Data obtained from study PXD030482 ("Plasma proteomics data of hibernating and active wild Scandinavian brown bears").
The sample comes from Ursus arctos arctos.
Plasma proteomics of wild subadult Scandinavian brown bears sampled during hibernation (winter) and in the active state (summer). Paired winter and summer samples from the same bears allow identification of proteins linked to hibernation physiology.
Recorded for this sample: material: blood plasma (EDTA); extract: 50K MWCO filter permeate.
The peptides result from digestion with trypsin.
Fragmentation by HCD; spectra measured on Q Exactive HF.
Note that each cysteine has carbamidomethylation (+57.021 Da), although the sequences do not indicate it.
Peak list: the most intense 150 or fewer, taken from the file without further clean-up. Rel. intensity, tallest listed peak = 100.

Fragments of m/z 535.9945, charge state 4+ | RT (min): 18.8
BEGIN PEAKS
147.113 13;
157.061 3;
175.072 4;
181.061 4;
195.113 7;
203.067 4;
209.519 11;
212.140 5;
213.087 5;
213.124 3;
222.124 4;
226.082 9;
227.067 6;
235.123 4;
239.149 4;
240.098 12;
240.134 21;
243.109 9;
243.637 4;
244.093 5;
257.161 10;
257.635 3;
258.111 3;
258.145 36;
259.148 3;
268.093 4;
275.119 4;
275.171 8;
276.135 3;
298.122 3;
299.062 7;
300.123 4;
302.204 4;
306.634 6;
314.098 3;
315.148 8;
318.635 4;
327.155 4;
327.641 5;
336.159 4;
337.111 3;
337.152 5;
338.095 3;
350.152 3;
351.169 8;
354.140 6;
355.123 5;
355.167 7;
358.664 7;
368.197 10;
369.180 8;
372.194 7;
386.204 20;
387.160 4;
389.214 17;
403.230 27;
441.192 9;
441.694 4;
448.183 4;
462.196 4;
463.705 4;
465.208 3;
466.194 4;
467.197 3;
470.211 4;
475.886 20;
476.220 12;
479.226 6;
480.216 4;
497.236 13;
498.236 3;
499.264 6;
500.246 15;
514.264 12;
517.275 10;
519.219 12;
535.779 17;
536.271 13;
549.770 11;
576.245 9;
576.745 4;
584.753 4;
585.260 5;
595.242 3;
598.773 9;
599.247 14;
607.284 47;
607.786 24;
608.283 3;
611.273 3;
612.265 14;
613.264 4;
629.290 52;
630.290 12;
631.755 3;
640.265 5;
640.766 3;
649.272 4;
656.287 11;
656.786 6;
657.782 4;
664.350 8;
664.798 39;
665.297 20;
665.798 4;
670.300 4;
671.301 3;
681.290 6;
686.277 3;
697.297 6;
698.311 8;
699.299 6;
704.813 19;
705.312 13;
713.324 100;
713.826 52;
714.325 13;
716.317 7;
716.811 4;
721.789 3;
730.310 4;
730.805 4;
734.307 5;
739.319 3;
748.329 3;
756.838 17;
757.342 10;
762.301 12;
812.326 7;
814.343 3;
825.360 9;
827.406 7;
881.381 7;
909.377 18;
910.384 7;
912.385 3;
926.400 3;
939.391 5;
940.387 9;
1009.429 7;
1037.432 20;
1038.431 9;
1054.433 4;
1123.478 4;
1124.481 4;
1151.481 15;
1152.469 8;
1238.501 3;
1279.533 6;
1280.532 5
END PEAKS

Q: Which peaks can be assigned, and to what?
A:
147.113  y1 +K
275.171  y2 +Q
389.214  y3 +N
195.113  y3^2
517.275  y4 +Q
827.406  y6 +YF
549.770  y8^2 +RD
607.284  y9^2 +D
664.798  y10^2 +D
713.324  y11^2 +P
475.886  y11^3
756.838  y12^2 +S
258.145  b2 +KE
386.204  b3 +Q
514.264  b4 +Q
257.635  b4^2
629.290  b5 +D
315.148  b5^2
716.317  b6 +S
358.664  b6^2
739.319  b12^2
257.161  y2-H2O
499.264  y4-H2O
500.246  y4-NH3
598.773  y9-NH3^2
656.287  y10-NH3^2
704.813  y11-NH3^2
748.329  y12-NH3^2
240.134  b2-H2O
368.197  b3-H2O
369.180  b3-NH3
497.236  b4-NH3
612.265  b5-NH3
306.634  b5-NH3^2
698.311  b6-H2O
699.299  b6-NH3
350.152  b6-NH3^2
649.272  b11-NH3^2
730.310  b12-H2O^2
714.325  parent^3
175.072  DS-CO internal
203.067  DS internal
213.087  PD internal
240.098  EQ-H2O internal
243.109  QN internal
244.093  QD internal
258.111  EQ internal
276.135  FQ internal
387.160  DDR internal
599.247  PDDRD internal
762.301  PDDRDY internal
259.148  b2 M+1
476.220  y11^3 M+1
498.236  b4-NH3 M+1
607.786  y9^2 M+1
608.283  y9^2 M+2
613.264  b5-NH3 M+1
630.290  b5 M+1
656.786  y10-NH3^2 M+1
665.297  y10^2 M+1
665.798  y10^2 M+2
705.312  y11-NH3^2 M+1
713.826  y11^2 M+1
730.805  b12-H2O^2 M+1
757.342  y12^2 M+1

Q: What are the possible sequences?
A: KEQQDSPDDRDYFQNQK
Match probability: 99%
Not ruled out: n/a

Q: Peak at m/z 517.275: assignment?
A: That peak, m/z 517.275, is y4: the last 4 residues (QNQK), charge 1+.

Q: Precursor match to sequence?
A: The error is +1.5 ppm relative to the theoretical m/z of 535.9937.

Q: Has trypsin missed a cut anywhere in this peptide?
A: 2, C-terminal to K1 and R10.

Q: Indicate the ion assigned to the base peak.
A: The identity of the m/z 713.324 peak is y11^2: the last 11 residues (PDDRDYFQNQK), charge 2+.